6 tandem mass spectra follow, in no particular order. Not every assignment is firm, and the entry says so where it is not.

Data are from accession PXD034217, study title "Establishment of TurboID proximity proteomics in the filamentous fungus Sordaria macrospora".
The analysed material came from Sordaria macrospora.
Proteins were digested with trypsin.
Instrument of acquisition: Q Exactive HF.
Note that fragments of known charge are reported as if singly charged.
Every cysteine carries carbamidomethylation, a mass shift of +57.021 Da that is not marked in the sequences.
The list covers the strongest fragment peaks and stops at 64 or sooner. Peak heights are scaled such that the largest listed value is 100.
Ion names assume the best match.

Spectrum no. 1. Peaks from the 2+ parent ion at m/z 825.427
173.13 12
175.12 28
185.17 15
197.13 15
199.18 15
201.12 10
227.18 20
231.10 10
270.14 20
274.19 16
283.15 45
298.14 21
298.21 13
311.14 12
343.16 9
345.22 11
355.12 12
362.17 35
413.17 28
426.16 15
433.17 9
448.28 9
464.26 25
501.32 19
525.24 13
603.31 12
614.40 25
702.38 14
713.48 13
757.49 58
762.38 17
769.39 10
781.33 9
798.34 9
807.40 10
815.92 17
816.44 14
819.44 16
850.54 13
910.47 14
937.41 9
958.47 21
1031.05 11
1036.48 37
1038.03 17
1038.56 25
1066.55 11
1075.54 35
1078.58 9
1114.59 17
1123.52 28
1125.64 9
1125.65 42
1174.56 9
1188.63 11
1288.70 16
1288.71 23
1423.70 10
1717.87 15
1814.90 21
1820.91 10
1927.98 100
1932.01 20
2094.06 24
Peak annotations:
y1: 175.12
y3: 345.22
b3: 362.17
y5: 501.32
b4: 525.24
y6: 614.40
y7: 713.48
precursor-18^2+: 816.44
y8: 850.54
b8: 937.41
b9: 1036.48
y11: 1125.64
y12: 1288.70
Best match: (fo)-GLYYSSTHVIGVGLR, probability 90%

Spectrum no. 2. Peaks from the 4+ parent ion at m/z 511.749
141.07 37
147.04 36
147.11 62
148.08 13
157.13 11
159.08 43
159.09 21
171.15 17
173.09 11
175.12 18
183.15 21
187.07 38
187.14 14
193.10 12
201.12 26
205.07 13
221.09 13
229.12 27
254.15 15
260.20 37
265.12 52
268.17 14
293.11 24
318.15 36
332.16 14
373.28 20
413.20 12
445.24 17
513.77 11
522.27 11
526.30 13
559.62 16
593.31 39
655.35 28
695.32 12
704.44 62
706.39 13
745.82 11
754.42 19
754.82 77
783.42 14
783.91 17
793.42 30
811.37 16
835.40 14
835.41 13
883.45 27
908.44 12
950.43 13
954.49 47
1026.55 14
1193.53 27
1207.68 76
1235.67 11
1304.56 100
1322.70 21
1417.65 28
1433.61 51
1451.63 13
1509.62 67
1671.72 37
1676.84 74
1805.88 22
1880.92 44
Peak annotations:
y1: 147.11
imm W: 159.09
y3^2+: 187.14
a2: 193.10
b2: 221.09
y2: 260.20
y3: 373.28
internal-PSLD: 413.20
y10: 1207.68
y11: 1322.70
b14: 1671.72
y14-18: 1676.84
y15-18: 1805.88
y16: 1880.92
Best match: YGET(fo)GWDHREPSLDIIK, probability 50%; else (fo)-YGETGWDHREPSLDIIK, probability 30%; else YGETGWDHREPS(fo)LDIIK, probability 10%

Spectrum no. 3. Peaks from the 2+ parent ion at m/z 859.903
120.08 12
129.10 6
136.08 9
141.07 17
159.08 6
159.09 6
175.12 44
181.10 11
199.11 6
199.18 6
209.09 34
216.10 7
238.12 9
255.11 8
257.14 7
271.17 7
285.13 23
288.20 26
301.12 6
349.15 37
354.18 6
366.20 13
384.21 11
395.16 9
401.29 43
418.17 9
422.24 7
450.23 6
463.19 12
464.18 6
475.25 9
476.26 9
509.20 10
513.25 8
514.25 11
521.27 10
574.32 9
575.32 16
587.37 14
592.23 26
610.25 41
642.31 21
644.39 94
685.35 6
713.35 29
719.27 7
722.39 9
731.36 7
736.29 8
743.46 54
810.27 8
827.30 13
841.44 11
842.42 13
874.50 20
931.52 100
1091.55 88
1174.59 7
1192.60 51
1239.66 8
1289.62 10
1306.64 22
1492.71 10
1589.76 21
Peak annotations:
imm W: 159.09
y1: 175.12
a2: 199.11
b2-18: 209.09
internal-NT: 216.10
y2-17: 271.17
y2: 288.20
internal-GT(fo)N: 301.12
b4-18: 395.16
y3: 401.29
b5-18: 509.20
y4: 587.37
b6-18: 610.25
y5: 644.39
y6: 743.46
b8-18: 827.30
y7: 874.50
y8: 931.52
y9: 1091.55
y10-18: 1174.59
y10: 1192.60
y11-17: 1289.62
y11: 1306.64
y13: 1492.71
y14: 1589.76
Best match: EPGT(fo)NTCGMVGWLIR, probability 85%

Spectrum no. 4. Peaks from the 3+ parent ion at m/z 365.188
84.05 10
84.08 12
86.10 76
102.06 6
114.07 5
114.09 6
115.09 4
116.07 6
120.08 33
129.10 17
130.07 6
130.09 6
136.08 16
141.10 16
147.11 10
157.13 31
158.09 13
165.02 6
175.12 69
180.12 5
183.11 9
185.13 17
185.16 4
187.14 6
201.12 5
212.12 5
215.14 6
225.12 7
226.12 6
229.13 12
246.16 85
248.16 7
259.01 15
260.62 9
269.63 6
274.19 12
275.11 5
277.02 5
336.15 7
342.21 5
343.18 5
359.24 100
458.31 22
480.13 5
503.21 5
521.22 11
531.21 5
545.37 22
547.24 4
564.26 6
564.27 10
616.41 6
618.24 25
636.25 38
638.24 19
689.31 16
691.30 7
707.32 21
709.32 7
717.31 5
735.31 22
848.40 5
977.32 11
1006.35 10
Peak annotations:
imm K-17: 84.08
imm L/I: 86.10
imm Y: 136.08
internal-IA-28: 157.13
y1-17: 158.09
y1: 175.12
y3^2+: 180.12
internal-IA: 185.13
y2-17: 229.13
y2: 246.16
y5-18^2+: 336.15
y3-17: 342.21
y3: 359.24
y5: 689.31
a5: 707.32
b5-18: 717.31
b5: 735.31
b6: 848.40
Best match: KYLYEIAR and a potassium ion in place of a proton (+37.956 Da), position not fixed by the fragments, probability 90%

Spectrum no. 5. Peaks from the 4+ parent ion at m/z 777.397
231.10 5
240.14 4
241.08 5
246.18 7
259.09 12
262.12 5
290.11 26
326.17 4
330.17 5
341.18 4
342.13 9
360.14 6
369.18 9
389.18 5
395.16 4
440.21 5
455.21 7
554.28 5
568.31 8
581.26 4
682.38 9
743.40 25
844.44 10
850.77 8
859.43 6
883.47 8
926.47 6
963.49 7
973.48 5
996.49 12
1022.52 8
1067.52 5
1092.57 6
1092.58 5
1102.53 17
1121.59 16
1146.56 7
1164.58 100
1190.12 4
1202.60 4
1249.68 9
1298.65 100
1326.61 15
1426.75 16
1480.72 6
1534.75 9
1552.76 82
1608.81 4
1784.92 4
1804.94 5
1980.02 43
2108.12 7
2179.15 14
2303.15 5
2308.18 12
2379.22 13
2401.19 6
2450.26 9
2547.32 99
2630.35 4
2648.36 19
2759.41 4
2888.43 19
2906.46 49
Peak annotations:
internal-ET: 231.10
internal-PAA: 240.14
internal-EE-18: 241.08
y2: 246.18
internal-EE: 259.09
internal-PVE: 326.17
b3: 330.17
internal-TPAA: 341.18
internal-EET-18: 342.13
internal-EET: 360.14
internal-PAAE: 369.18
internal-PAAEA: 440.21
internal-PVEE: 455.21
internal-PVEEV: 554.28
internal-PAAEAK: 568.31
internal-PVEEVK: 682.38
y7: 743.40
y8: 844.44
y25^3+: 883.47
y26^3+: 926.47
y9: 973.48
y10: 1102.53
y22^2+: 1190.12
y12: 1298.65
y13: 1426.75
b28^2+: 1480.72
y18: 1980.02
y19: 2108.12
y20: 2179.15
y21: 2308.18
y22: 2379.22
y23: 2450.26
y24: 2547.32
y25-18: 2630.35
y25: 2648.36
y26-18: 2759.41
y27-18: 2888.43
y27: 2906.46
Best match: TVEETPAAEAKPVEEVKPVEETPAAEEVK, probability 99%

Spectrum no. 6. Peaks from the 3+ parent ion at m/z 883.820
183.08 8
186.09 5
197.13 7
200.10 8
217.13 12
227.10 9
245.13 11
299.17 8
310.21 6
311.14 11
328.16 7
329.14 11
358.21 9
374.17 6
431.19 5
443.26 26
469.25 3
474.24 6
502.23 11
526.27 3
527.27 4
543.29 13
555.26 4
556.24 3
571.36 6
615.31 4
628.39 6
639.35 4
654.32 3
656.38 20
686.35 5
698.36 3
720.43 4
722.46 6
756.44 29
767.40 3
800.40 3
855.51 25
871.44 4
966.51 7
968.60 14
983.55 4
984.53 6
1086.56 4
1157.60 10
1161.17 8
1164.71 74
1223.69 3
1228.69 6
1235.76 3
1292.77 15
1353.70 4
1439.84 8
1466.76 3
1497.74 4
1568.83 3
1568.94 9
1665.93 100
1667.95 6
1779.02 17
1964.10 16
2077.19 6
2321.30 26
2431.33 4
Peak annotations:
b2-17: 183.08
internal-GQ: 186.09
internal-PV: 197.13
b2: 200.10
internal-PF-28: 217.13
internal-Q(deam)P: 227.10
internal-PF: 245.13
internal-LGQ: 299.17
internal-PVI: 310.21
b3-18: 311.14
b3: 329.14
internal-PFL: 358.21
internal-Q(deam)PF: 374.17
internal-PEFG: 431.19
y4: 443.26
internal-PEFGA: 502.23
internal-PFLGQ: 543.29
b5-18: 555.26
b5-17: 556.24
y5: 571.36
internal-PFLGQL: 656.38
b6: 686.35
y14^2+: 720.43
y7: 756.44
y8: 855.51
b8: 871.44
b9-18: 966.51
y9: 968.60
b9: 984.53
y22^2+: 1161.17
y11: 1164.71
y12: 1235.76
y13: 1292.77
y14: 1439.84
y16: 1665.93
y17: 1779.02
y19: 1964.10
y20: 2077.19
y22: 2321.30
Best match: QAQ(deam)PFLGQLPEFGAPVIVGQKPAQK, probability 70%; else Q(deam)AQPFLGQLPEFGAPVIVGQKPAQK, probability 25%